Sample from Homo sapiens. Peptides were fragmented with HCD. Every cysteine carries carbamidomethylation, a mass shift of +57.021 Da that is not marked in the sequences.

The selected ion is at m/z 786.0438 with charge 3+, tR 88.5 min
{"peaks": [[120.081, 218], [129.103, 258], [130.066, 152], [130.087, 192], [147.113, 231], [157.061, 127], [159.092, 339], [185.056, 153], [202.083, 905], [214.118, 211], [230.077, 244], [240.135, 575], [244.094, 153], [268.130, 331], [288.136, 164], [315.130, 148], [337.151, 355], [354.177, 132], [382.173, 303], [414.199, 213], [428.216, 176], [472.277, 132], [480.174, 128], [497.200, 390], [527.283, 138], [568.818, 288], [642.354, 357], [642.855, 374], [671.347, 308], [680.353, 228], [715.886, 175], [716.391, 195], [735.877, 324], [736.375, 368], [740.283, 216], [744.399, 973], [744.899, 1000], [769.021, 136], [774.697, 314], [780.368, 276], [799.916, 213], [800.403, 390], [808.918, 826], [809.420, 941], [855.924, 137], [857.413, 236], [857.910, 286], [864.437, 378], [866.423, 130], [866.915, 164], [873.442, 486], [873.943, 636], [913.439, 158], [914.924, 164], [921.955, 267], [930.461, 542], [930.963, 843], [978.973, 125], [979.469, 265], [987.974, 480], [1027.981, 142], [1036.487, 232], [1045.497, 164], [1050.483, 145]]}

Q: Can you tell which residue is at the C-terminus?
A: Lysine [K].

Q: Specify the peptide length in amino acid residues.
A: 21 amino acid residues.

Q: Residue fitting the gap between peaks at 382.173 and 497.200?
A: The spacing comes out at 115.027. That corresponds to aspartate (D), residue mass 115.027.

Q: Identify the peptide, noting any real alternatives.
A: [Gln->pyro-Glu]-QGVNDNEEGFFSARGHRPLDK (0.99)

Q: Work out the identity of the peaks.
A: immonium F (120.081), y1-H2O (129.103), y1-NH3 (130.087), y1 (147.113), int(ND-CO) (202.083), int(VN) (214.118), int(ND) (230.077), a3 (240.135), int(NE) (244.094), b3 (268.130), a4 (354.177), b4 (382.173), y4 (472.277), b5-NH3 (480.174), b5 (497.200), y10++ (568.818), y11++ (642.354), y11++ isotope (642.855), y12++ (715.886), y12++ isotope (716.391), y13-NH3++ (735.877), y13-NH3++ isotope (736.375), b7 (740.283), y13++ (744.399), y13++ isotope (744.899), precursor-NH3+++ (780.368), y14-H2O++ (799.916), y14-NH3++ (800.403), y14++ (808.918), y14++ isotope (809.420), y15-H2O++ (864.437), y15++ (873.442), y15++ isotope (873.943), y16-NH3++ (921.955), y16++ (930.461), y16++ isotope (930.963), y17-H2O++ (978.973), y17-NH3++ (979.469), y17++ (987.974), y18-NH3++ (1036.487)

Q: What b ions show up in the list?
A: b3, b4, b5 and b7.